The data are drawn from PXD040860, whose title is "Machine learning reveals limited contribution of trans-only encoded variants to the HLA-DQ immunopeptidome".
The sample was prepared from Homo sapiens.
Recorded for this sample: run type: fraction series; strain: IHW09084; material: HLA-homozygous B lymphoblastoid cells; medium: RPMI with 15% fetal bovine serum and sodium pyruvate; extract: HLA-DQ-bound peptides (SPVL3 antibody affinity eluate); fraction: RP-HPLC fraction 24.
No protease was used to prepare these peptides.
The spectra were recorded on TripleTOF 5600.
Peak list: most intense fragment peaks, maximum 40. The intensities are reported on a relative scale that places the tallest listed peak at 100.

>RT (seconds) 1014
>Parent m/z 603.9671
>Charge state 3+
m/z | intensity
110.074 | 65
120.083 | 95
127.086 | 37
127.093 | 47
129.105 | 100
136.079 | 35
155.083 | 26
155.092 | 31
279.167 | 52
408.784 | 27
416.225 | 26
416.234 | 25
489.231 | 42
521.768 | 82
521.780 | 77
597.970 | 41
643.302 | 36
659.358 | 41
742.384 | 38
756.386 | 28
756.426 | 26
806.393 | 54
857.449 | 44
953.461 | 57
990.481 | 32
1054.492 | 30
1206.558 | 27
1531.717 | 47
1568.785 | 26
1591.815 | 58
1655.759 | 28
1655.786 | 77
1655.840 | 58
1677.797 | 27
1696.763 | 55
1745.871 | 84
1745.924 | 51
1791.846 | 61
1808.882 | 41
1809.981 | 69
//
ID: GPSSDKALTFM[+15.9949]KDHFL
Confidence: 0.99
PTMs: oxidation on M11; Calculated monoisotopic mass: 1808.8767 Da; Cleavages seen: 9 of 15; Protein's organism: Homo sapiens
Identified fragments:
m/z 110.074: Imm-H
m/z 120.083: Imm-F
m/z 127.086: a2
m/z 155.083: b2
m/z 279.167: y2
m/z 416.225: y3
m/z 597.970: p-H2O(3+)
m/z 643.302: b7
m/z 659.358: y5
m/z 742.384: y6-CH4SO
m/z 756.386: b8
m/z 806.393: y6
m/z 857.449: b9
m/z 953.461: y7
m/z 1054.492: y8
m/z 1531.717: b14
m/z 1568.785: y13
m/z 1591.815: y14-CH4SO
m/z 1655.786: y14